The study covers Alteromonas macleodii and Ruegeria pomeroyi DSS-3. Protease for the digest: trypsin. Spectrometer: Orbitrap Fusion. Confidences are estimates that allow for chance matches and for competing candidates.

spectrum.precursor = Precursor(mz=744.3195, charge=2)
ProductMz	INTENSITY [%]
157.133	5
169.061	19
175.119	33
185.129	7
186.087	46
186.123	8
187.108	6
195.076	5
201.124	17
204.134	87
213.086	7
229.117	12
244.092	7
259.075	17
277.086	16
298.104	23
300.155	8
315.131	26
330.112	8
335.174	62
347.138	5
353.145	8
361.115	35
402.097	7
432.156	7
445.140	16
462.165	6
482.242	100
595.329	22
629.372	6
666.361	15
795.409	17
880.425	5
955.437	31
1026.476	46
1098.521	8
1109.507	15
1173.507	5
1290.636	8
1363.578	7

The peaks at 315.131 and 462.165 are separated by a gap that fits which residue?
Taking the difference yields 147.034, in agreement with methionine (M) with oxidation, residue mass 147.035.

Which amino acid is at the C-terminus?
K, that is, lysine.

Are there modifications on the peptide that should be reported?
Yes, it has oxidation on M4 and carbamidomethylation on C6.

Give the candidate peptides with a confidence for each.
ANEM[+15.9949]AC[+57.0215]EAIFMGK (prob. 99%)

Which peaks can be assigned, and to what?
157.133  internal AI-CO
169.061  b2-NH3+
185.129  internal AI
186.087  b2+
186.123  y2-H2O+
187.108  y2-NH3+
204.134  y2+
244.092  internal NE
259.075  internal EM[+15.9949]-H2O
277.086  internal EM[+15.9949]
298.104  b3-NH3+
315.131  b3+
335.174  y3+
361.115  internal AC[+57.0215]E
432.156  internal AC[+57.0215]EA
445.140  b4-NH3+
462.165  b4+
482.242  y4+
595.329  y5+
666.361  y6+
795.409  y7+
955.437  y8+
1026.476  y9+
1109.507  y10-CH4SO+
1173.507  y10+